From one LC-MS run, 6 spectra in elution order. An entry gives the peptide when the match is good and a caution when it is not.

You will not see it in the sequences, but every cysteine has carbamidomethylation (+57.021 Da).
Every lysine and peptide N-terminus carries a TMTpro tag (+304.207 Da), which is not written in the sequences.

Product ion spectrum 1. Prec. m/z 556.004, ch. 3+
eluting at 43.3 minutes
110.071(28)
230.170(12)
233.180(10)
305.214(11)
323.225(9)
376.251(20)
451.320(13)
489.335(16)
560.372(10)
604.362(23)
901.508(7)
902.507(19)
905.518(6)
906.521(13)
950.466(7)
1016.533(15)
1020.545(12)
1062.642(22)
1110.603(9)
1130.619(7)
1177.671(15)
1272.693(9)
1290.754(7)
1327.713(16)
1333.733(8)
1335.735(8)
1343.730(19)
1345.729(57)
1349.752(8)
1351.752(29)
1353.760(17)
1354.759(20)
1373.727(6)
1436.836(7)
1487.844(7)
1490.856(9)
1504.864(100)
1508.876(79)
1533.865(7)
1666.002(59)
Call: ALRDMNLPK
Certainty: 45%
Other candidates: none of these (55%)
Explained peaks: 451.320: y1; 1177.671: y7; 1290.754: y8; 376.251: b1; 489.335: b2; 323.225: b3++; 1666.002: prec; 305.214: cleaved tag

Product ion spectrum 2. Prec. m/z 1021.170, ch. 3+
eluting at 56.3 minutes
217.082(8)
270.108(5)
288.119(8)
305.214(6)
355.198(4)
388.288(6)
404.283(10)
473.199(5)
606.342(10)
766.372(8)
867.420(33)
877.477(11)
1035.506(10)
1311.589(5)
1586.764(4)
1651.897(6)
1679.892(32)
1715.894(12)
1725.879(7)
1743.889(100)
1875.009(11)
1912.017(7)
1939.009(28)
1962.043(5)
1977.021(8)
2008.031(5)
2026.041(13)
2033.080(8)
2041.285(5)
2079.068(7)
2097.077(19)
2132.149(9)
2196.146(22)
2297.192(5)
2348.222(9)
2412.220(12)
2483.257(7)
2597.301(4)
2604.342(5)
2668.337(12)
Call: VSDCTPAM(+15.99)EKPVSAVTDANASEAS
Certainty: 90%
Explained peaks: 404.283: b1; 606.342: b3; 766.372: b4; 867.420: b5; 1035.506: b7; 1311.589: b9; 1743.889: b10; 288.119: y3-H2O; 1679.892: b10-CH4SO; 1725.879: b10-H2O; 1715.894: a10; 355.198: int(PVSA); 877.477: int(PAM(+15.99)EK); 305.214: cleaved tag

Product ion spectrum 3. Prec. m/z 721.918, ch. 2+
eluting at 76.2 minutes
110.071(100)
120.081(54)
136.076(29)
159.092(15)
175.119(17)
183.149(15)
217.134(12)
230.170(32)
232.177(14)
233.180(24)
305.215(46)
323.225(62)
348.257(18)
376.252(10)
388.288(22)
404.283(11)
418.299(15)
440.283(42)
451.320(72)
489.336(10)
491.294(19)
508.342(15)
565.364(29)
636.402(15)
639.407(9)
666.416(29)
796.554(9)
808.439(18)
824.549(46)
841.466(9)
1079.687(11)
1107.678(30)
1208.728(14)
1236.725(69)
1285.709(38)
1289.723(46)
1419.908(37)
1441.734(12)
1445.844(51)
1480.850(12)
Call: unassigned

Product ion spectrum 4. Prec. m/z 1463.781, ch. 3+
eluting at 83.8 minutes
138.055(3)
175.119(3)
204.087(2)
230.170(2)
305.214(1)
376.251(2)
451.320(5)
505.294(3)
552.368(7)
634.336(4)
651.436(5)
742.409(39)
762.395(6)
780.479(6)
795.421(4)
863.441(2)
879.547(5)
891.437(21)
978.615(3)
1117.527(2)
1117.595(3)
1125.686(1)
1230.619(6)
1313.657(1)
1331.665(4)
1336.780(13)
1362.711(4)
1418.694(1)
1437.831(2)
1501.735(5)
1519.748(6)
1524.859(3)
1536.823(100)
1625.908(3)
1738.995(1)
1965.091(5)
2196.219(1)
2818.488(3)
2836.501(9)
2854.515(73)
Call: not identified

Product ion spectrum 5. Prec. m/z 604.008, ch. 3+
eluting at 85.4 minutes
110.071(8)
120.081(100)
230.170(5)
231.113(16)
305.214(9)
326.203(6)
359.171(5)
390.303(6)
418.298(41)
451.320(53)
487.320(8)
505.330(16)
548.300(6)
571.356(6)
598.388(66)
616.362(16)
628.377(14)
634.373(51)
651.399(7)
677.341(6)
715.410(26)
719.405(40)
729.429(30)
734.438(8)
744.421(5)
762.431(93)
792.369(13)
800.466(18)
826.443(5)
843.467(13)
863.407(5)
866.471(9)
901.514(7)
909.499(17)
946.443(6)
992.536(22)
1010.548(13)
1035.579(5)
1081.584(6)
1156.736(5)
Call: no peptide assigned

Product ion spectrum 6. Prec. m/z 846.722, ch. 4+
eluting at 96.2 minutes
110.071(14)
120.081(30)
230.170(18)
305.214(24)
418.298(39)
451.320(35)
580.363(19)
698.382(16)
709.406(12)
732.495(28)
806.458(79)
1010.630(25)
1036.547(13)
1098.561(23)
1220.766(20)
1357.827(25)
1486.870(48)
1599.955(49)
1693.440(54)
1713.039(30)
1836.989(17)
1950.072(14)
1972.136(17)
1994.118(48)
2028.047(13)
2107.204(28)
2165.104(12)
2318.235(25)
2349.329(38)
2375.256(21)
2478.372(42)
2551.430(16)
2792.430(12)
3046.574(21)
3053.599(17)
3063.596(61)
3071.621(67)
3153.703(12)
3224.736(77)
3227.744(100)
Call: unidentified

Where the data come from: The specimen is from Rattus norvegicus. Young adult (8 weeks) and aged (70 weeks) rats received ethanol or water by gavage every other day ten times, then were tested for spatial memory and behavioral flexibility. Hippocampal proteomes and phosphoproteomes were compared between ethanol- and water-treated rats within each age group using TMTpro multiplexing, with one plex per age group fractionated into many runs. Cleaved with trypsin. The instrument in this experiment was Q Exactive HF.